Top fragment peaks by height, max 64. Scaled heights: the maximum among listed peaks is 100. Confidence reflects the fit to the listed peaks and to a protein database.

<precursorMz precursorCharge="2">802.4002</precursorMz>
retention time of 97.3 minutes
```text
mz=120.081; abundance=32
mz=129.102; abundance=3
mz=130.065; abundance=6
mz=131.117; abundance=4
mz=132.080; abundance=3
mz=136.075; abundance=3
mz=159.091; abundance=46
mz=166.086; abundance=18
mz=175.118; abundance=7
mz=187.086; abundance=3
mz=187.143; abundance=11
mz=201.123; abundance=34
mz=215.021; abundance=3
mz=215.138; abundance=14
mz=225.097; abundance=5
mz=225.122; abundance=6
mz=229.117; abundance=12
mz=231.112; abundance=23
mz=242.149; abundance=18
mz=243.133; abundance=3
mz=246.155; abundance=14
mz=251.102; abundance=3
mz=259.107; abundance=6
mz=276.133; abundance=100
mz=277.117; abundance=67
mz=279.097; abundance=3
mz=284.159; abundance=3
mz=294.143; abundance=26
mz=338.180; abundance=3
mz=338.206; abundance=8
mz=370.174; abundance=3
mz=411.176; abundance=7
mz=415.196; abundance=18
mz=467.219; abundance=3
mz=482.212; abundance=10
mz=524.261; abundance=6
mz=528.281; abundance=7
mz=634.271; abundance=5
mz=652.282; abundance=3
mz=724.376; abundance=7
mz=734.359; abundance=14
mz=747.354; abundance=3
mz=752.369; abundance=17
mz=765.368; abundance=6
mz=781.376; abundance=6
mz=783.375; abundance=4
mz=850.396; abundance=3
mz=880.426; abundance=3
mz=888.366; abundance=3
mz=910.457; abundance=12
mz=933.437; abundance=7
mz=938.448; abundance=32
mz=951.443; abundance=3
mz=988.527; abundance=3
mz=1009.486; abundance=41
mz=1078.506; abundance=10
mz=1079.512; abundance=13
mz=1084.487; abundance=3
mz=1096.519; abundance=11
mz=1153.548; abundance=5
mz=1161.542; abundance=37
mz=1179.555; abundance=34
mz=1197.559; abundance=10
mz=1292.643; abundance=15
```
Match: DIWLSHWASTIQF
How sure: 99%
Calculated monoisotopic mass: 1602.7831 Da
Intensity explained: 77%
Backbone bonds with an ion: 10 of 12
Taxon: Saccharomyces cerevisiae
Order taken from the database: D1-I2, S5-H6
Fragment assignments:
```text
mz=120.081; abundance=32; ann=imm(F)
mz=129.102; abundance=3; ann=none
mz=130.065; abundance=6; ann=none
mz=131.117; abundance=4; ann=none
mz=132.080; abundance=3; ann=none
mz=136.075; abundance=3; ann=none
mz=159.091; abundance=46; ann=imm(W)
mz=166.086; abundance=18; ann=y1
mz=175.118; abundance=7; ann=none
mz=187.086; abundance=3; ann=none
mz=187.143; abundance=11; ann=internal-TI-CO
mz=201.123; abundance=34; ann=a2
mz=215.021; abundance=3; ann=none
mz=215.138; abundance=14; ann=internal-TI
mz=225.097; abundance=5; ann=internal-SH
mz=225.122; abundance=6; ann=none
mz=229.117; abundance=12; ann=b2
mz=231.112; abundance=23; ann=none
mz=242.149; abundance=18; ann=internal-IQ
mz=243.133; abundance=3; ann=none
mz=246.155; abundance=14; ann=none
mz=251.102; abundance=3; ann=none
mz=259.107; abundance=6; ann=none
mz=276.133; abundance=100; ann=y2-H2O
mz=277.117; abundance=67; ann=y2-NH3
mz=279.097; abundance=3; ann=none
mz=284.159; abundance=3; ann=none
mz=294.143; abundance=26; ann=y2
mz=338.180; abundance=3; ann=internal-LSH
mz=338.206; abundance=8; ann=none
mz=370.174; abundance=3; ann=none
mz=411.176; abundance=7; ann=internal-SHW
mz=415.196; abundance=18; ann=b3
mz=467.219; abundance=3; ann=none
mz=482.212; abundance=10; ann=internal-SHWA
mz=524.261; abundance=6; ann=internal-WLSH
mz=528.281; abundance=7; ann=b4
mz=634.271; abundance=5; ann=none
mz=652.282; abundance=3; ann=none
mz=724.376; abundance=7; ann=a6
mz=734.359; abundance=14; ann=b6-H2O
mz=747.354; abundance=3; ann=none
mz=752.369; abundance=17; ann=b6
mz=765.368; abundance=6; ann=none
mz=781.376; abundance=6; ann=none
mz=783.375; abundance=4; ann=none
mz=850.396; abundance=3; ann=none
mz=880.426; abundance=3; ann=none
mz=888.366; abundance=3; ann=none
mz=910.457; abundance=12; ann=a7
mz=933.437; abundance=7; ann=none
mz=938.448; abundance=32; ann=b7
mz=951.443; abundance=3; ann=none
mz=988.527; abundance=3; ann=none
mz=1009.486; abundance=41; ann=b8
mz=1078.506; abundance=10; ann=b9-H2O
mz=1079.512; abundance=13; ann=b9-H2O isotope
mz=1084.487; abundance=3; ann=none
mz=1096.519; abundance=11; ann=b9
mz=1153.548; abundance=5; ann=none
mz=1161.542; abundance=37; ann=none
mz=1179.555; abundance=34; ann=b10-H2O
mz=1197.559; abundance=10; ann=b10
mz=1292.643; abundance=15; ann=b11-H2O
```

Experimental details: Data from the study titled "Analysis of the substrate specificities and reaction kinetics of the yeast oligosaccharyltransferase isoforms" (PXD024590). Source species: Saccharomyces cerevisiae. The sample: strain: BY4742 derivative; material: purified oligosaccharyltransferase complex; genotype: OST3 complex only (ost6 deletion, OST3 overexpression, OST4-1D4 tag); extract: tryptic peptides, EndoH deglycosylated. The protein sample was treated with trypsin for digestion. Recorded with HCD fragmentation (instrument: Q Exactive).